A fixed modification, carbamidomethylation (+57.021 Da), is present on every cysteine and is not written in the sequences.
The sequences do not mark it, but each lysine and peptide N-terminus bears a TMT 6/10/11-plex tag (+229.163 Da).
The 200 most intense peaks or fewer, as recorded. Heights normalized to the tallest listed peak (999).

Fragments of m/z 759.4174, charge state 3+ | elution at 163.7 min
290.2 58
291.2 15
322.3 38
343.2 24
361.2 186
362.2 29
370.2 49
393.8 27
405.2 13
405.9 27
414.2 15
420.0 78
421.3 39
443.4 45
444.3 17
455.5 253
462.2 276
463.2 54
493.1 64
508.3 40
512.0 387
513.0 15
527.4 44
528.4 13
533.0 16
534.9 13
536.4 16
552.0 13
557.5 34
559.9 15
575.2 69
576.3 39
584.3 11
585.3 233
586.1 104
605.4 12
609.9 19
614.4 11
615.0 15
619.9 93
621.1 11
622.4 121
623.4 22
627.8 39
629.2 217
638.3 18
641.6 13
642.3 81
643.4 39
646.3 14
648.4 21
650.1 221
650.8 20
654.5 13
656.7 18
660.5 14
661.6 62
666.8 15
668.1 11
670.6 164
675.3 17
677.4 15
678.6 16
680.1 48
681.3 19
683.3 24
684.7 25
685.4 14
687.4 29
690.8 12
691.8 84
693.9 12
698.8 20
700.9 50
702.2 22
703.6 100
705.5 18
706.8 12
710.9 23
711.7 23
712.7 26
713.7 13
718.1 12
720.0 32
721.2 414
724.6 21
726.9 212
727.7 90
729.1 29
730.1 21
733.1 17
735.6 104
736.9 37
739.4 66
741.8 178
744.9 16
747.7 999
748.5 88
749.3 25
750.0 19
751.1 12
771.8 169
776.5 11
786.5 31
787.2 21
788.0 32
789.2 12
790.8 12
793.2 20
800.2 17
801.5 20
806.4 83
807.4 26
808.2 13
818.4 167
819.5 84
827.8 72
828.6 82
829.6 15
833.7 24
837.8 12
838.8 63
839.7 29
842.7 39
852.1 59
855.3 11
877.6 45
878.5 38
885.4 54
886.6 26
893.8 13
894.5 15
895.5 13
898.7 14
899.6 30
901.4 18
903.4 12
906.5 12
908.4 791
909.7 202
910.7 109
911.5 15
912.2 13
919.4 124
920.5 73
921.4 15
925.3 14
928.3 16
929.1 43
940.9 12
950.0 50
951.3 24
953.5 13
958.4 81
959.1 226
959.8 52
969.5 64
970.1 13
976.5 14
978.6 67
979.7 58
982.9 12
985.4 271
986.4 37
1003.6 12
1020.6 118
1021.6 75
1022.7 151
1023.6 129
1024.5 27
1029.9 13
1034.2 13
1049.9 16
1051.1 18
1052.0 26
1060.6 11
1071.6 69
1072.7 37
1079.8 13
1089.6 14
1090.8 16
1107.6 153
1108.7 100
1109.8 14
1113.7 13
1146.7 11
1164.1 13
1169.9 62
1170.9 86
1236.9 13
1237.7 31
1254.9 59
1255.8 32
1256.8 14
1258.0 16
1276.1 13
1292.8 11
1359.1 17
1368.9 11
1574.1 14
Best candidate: LALDPVALFSTTDQITADR 0.99
Modifications: only the fixed ones
Calculated mass: 2275.2263 Da
Explained intensity: 45%
Bonds covered: 15 of 18
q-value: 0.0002
Protein match: Trimethylguanosine synthase (PAPYR_9062, A0ABQ8UBQ9)
Location: 119-137
Measured neutral mass: 2275.230 Da
Ion assignments:
290.2	y2
361.2	y3
362.2	y3 iso1
455.5	b7^2
462.2	y4
463.2	y4 iso1
512.0	b8^2
527.4	b3
528.4	b3 iso1
575.2	y5
585.3	b9^2
619.9	b10-H2O^2
627.8	y11^2
629.2	b10^2
642.3	b4
643.4	b4 iso1
670.6	b11-H2O^2
703.6	y6
720.0	y13^2
721.2	b12-H2O^2
739.4	b5
818.4	y7
819.5	y7 iso1
908.4	b15^2
909.7	b7
910.7	b7 iso1
919.4	y8
920.5	y8 iso1
958.4	b16^2 or y18-H2O^2
985.4	b17-H2O^2
1020.6	y9
1021.6	y9 iso1
1022.7	b8
1107.6	y10
1108.7	y10 iso1
1169.9	b9

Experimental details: In terms of species, the sample is from Paratrimastix pyriformis. Experimental condition: material: cells; tmt channels: differential centrifugation subcellular fractions (LOPIT). Digest: trypsin. Fragmentation was carried out by CID, with Orbitrap Fusion as the instrument. Low-resolution MS/MS; allow 0.5 m/z on fragment masses.